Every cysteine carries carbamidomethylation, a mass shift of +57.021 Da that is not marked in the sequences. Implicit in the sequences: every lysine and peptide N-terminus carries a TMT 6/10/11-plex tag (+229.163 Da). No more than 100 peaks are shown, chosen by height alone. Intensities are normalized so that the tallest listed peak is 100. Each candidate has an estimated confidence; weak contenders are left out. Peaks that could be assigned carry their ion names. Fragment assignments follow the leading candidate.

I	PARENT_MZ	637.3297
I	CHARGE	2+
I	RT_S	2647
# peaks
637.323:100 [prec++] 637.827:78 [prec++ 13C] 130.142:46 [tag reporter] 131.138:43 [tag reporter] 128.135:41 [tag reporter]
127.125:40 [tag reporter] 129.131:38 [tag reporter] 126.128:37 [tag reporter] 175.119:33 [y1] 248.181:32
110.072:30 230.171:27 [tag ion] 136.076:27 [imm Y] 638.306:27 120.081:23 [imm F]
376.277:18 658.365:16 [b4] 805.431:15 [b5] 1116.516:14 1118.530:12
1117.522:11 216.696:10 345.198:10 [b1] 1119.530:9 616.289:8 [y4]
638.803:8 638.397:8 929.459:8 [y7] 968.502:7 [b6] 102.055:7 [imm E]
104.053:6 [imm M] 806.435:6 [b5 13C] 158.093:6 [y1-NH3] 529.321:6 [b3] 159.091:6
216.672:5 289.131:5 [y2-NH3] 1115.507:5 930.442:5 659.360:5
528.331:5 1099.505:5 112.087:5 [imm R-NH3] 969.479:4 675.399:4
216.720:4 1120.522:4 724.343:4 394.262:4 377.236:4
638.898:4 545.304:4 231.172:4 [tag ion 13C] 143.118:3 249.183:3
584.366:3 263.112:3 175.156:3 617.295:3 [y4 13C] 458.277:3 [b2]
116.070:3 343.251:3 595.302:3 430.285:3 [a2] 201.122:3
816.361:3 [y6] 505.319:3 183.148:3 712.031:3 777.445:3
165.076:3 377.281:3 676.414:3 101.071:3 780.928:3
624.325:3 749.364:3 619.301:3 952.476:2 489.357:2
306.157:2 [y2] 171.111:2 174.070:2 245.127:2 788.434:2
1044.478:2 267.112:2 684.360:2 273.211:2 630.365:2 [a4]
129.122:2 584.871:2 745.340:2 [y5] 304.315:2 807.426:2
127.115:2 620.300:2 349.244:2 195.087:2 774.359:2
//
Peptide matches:
#1 DLAEFYMR (99%)
PTMs: only the fixed ones
From protein: Trafficking protein particle complex subunit 10 (Trappc10, F1MAQ4)
Location: 484-491

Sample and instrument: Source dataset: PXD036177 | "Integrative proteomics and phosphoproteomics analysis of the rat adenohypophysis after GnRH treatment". The sample under study is from Rattus norvegicus. The sample: material: adenohypophysis; multiplexed conditions: negative control and GnRH (gonadorelin) treated. The enzyme used for digestion was trypsin. The instrument in this experiment was Q Exactive HF; ions were fragmented by HCD.